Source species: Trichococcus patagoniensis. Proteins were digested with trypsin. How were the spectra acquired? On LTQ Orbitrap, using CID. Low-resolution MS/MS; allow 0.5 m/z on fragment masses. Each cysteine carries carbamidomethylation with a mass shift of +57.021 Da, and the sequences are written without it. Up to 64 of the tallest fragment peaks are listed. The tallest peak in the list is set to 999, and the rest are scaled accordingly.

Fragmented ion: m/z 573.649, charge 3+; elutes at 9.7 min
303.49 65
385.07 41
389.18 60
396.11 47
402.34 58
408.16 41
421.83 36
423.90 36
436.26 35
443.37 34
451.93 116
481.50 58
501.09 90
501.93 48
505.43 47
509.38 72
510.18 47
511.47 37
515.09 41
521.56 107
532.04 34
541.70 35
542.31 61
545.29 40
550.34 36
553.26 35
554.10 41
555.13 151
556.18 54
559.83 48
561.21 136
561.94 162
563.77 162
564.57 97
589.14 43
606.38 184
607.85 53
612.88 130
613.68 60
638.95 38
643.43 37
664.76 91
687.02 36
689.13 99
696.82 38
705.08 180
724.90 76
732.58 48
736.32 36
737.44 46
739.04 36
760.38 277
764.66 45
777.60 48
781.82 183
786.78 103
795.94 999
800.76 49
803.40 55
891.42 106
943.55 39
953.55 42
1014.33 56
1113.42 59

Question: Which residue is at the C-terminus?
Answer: Lysine, K.

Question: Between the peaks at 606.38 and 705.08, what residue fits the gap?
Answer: Subtraction gives 98.70, which matches the residue mass of valine (V) (99.07).

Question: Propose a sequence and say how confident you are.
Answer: KAAATVASQDAVTEKTK, probability 99%

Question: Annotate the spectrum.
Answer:
542.31 b6+
606.38 y5+
607.85 b13++
638.95 y12++
689.13 y13++
705.08 y6+
724.90 y14++
736.32 b15++
760.38 y15++
786.78 b16++ or y16-H2O++
795.94 y16++
891.42 y8+
943.55 b10+
1014.33 b11+
1113.42 b12+

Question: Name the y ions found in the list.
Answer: y5, y6, y8, y12, y13, y14, y15 and y16.

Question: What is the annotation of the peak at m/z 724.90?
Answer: What appears at m/z 724.90 is y14++, namely the last 14 residues (ATVASQDAVTEKTK), charge 2+.

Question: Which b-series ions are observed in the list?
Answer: b6, b10, b11, b12, b13 and b15.